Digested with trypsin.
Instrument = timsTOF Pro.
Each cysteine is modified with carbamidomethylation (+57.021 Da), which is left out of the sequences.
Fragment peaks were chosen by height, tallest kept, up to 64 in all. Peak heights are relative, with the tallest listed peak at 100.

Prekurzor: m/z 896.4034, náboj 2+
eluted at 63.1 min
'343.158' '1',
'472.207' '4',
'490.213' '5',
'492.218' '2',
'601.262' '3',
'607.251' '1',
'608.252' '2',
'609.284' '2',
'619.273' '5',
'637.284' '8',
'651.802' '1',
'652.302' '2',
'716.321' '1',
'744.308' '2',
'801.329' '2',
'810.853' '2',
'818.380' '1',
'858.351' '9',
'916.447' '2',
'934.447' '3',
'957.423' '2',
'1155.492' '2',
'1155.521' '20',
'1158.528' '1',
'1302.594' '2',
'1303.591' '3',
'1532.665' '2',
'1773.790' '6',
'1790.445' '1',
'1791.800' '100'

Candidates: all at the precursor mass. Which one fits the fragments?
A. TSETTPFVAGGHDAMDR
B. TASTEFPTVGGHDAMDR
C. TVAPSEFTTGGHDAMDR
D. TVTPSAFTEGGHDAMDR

B, namely TASTEFPTVGGHDAMDR. Matches (b and y ions) = 6 for A, 14 for B, 6 for C and 6 for D.

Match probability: 0.99
Marked peaks: 492.22 y4, 607.25 y5, 744.31 y6, 801.33 y7, 858.35 y8, 957.42 y9, 1155.52 y11, 1302.59 y12, 651.80 y12++, 716.32 y13++, 1532.67 y14, 490.21 b5, 637.28 b6, 934.45 b9, 343.16 b4-H2O, 472.21 b5-H2O, 619.27 b6-H2O, 916.45 b9-H2O, 609.28 a6, 1791.80 prec